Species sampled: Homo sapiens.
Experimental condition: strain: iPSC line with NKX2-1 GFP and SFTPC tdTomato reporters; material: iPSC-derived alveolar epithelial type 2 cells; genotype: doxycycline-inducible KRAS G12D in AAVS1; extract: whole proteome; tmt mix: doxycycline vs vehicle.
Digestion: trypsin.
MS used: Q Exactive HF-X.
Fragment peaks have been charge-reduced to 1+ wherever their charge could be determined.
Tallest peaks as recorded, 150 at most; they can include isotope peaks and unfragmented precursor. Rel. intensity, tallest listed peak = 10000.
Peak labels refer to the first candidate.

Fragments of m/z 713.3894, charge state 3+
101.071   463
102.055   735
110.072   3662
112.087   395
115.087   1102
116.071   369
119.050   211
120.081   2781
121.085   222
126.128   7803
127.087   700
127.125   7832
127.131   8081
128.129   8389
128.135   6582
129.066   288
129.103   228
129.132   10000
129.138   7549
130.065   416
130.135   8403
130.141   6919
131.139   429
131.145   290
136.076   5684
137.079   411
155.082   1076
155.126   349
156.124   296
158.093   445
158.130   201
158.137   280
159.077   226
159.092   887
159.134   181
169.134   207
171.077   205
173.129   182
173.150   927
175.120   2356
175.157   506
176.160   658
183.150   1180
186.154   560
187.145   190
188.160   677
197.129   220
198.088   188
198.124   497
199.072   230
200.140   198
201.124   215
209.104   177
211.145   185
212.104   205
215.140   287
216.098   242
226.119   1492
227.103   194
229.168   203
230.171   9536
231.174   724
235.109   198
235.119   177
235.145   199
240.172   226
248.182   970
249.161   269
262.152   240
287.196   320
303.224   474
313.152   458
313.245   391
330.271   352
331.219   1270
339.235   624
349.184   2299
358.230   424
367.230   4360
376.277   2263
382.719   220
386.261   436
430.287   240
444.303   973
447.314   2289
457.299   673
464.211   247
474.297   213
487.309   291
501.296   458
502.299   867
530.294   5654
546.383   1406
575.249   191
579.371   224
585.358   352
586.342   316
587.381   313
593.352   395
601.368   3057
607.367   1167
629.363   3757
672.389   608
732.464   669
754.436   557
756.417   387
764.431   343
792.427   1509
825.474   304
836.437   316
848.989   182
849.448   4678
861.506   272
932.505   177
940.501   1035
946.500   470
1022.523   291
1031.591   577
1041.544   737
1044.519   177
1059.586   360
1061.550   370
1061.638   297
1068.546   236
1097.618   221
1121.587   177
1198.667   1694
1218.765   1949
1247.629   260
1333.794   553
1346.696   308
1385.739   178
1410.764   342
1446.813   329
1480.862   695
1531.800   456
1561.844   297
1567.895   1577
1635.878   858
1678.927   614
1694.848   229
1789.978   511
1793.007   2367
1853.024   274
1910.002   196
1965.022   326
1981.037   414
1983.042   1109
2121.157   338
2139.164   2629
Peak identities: 175.120: y1 +R | 262.152: y2 +S | 349.184: y3 +S | 464.211: y4 +D | 1097.618: y7 +YLK(+229.16) | 1198.667: y8 +T | 1531.800: y11 +FAD | 331.219: b1 +(+229.16)-T | 444.303: b2 +L | 607.367: b3 +Y | 754.436: b4 +F | 825.474: b5 +A | 940.501: b6 +D | 1041.544: b7 +T | 1789.978: b11 | 158.093: y1-NH3 | 303.224: a1 | 579.371: a3 | 112.087: immonium R-NH3 | 120.081: immonium F | 136.076: immonium Y | 230.171: cleaved tag | 126.128: reporter ion | 127.125: reporter ion | 127.131: reporter ion | 128.129: reporter ion | 128.135: reporter ion | 129.132: reporter ion | 129.138: reporter ion | 130.135: reporter ion | 130.141: reporter ion | 131.139: reporter ion | 131.145: reporter ion | 121.085: immonium F M+1 | 137.079: immonium Y M+1 | 231.174: cleaved tag M+1
What it could be: {"(+229.16)-TLYFADTYLK(+229.16)DSSR": "99%"}
Chemical formula: C92[13C]8H154N20[15N]2O29; Calculated monoisotopic mass: 2137.1461 Da; Mass error: +0.1 ppm; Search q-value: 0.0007; Protein: LLGL scribble cell polarity complex component 2 (LLGL2, Q6P1M3); Protein positions: 715-728; Precursor neutral mass: 2137.146 Da; Stretches of unproven order: Y8-K10